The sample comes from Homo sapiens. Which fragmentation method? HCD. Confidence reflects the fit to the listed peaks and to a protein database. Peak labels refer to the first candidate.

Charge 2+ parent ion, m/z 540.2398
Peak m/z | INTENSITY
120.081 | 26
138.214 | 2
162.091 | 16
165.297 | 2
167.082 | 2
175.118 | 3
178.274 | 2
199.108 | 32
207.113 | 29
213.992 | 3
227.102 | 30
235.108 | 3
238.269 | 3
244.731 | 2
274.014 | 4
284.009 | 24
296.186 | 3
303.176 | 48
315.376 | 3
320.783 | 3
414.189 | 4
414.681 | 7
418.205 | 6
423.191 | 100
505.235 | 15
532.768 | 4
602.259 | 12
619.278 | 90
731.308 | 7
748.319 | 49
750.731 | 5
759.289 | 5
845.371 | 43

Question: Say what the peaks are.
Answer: y1+ +R 175.118; y3+ +AG 303.176; y4+ +D 418.205; y5+ +S 505.235; y6+ +N 619.278; y7+ +E 748.319; y8+ +P 845.371; y8++ 423.191; b2+ +FS 235.108; y8-H2O++ 414.189; y8-NH3++ 414.681; b7-H2O+ 759.289; a2+ 207.113; internal PE-CO 199.108; internal PE 227.102; imm. F 120.081

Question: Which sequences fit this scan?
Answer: FSPENSDAGR
Confidence: very strong

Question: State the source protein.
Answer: Lysophosphatidylcholine acyltransferase 1 (LPCAT1, Q8NF37), residues 517 to 526.

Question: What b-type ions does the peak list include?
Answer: b2.

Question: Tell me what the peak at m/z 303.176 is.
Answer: It is y3+ at m/z 303.176: the last 3 residues (AGR), charge 1+.